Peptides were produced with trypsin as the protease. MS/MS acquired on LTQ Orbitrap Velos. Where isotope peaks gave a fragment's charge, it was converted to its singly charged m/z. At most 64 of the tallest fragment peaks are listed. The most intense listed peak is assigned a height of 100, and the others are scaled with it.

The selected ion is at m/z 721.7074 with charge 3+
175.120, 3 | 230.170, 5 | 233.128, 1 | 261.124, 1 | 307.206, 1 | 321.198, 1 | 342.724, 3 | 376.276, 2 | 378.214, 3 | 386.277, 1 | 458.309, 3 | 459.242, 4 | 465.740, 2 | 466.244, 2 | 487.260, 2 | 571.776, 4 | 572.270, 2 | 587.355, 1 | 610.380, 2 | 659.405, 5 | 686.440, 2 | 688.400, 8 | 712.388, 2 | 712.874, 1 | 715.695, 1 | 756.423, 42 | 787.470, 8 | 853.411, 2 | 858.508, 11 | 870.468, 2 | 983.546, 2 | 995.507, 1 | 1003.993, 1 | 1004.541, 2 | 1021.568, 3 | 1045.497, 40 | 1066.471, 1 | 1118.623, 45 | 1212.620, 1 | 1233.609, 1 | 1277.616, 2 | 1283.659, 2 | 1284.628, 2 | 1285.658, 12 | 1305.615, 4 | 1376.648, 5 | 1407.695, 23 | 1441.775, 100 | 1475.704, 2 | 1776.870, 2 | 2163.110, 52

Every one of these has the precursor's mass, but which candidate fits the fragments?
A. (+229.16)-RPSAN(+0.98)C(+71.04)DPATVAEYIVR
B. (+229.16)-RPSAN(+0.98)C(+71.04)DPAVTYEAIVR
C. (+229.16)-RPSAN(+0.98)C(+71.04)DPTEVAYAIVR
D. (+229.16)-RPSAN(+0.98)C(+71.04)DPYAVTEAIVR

D
Series b and y, matched ions: 11 for A, 14 for B, 13 for C and 20 for D.

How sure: 0.99
Peak annotations: 175.120 = y1 +R, 458.309 = y4 +AIV, 587.355 = y5 +E, 688.400 = y6 +T, 787.470 = y7 +V, 858.508 = y8 +A, 1021.568 = y9 +Y, 1118.623 = y10 +P, 1407.695 = y12 +C(+71.04)D, 386.277 = b1 +(+229.16)-R, 321.198 = b4++ +PSA, 756.423 = b5 +N(+0.98), 465.740 = b6++ +C(+71.04), 1045.497 = b7 +D, 571.776 = b8++ +P, 1305.615 = b9 +Y, 1376.648 = b10 +A, 1475.704 = b11 +V, 853.411 = b13++ +TE, 1776.870 = b14 +A, 1004.541 = y9-NH3, 1277.616 = a9, 2163.110 = p, 233.128 = int PY-CO, 261.124 = int PY, 230.170 = cleaved tag, 466.244 = b6++ M+1